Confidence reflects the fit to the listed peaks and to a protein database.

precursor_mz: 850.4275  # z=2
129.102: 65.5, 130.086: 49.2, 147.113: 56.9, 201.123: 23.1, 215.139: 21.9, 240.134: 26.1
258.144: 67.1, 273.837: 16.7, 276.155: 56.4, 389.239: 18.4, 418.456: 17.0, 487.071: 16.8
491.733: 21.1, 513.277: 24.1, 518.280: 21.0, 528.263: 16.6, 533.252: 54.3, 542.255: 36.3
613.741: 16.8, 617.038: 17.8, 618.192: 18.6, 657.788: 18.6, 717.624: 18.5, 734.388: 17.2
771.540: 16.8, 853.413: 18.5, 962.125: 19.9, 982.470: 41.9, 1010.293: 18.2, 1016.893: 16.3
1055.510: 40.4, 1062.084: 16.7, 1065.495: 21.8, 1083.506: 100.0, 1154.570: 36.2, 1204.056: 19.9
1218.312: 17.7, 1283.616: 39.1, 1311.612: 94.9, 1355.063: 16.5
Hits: {"LDQRPGGEETVEIEK": "99%"}
Chemical formula: C71H118N20O28
Matched intensity: 65%
Cleavages seen: 8 of 14
Neutral mass: 1698.840 Da
Order not fixed by the main ion series: L1-R4, P5-E8
Labelled peaks: b10 1083.506 | b12 1311.612 | y2-H2O 258.144 | y1-H2O 129.102 | y1 147.113 | y2 276.155 | b10-H2O²⁺ 533.252 | y1-NH3 130.086 | a10 1055.510 | a12 1283.616 | b10²⁺ 542.255 | b4 513.277 | a2 201.123 | b10-H2O 1065.495 | b9²⁺ 491.733 | y4 518.280 | b8 853.413 | y3 389.239

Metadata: Sample conditions: run type: standard. Ion dissociation was performed by HCD. Sample: chemically synthesised peptides.